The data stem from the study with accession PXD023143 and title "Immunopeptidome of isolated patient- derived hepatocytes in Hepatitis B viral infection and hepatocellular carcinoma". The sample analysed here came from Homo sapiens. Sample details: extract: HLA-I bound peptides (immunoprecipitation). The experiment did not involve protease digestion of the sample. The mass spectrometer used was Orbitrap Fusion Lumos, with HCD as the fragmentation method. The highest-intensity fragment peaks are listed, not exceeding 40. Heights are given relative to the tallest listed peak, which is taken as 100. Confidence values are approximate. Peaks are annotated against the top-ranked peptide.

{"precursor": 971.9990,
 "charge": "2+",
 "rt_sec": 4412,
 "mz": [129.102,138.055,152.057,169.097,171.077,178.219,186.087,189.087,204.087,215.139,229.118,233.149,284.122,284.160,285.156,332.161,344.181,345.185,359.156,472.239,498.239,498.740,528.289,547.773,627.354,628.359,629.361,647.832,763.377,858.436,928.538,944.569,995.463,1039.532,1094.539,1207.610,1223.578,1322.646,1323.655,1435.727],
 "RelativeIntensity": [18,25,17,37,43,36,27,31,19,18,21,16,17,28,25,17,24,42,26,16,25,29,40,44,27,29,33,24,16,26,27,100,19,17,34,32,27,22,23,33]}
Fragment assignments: b_13 = 1435.727 | b_11 = 1223.578 | b_8 = 858.436 | b_12 isotope = 1323.655 | b_12 = 1322.646 | b_2 = 229.118 | y_2-H2O = 215.139 | y_2 = 233.149
Peptide candidates:
#1 LDPAYGQINHNVLSTSTL [probable, 90%]
Modifications: none
Chemical formula: C85H135N23O29
Calculated mass: 1941.9796 Da
Bonds covered: 6 of 17
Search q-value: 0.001
Precursor neutral mass: 1941.983 Da
Order not fixed by the main ion series: L1-D2, P3-I8, N9-N11, S14-S16, T17-L18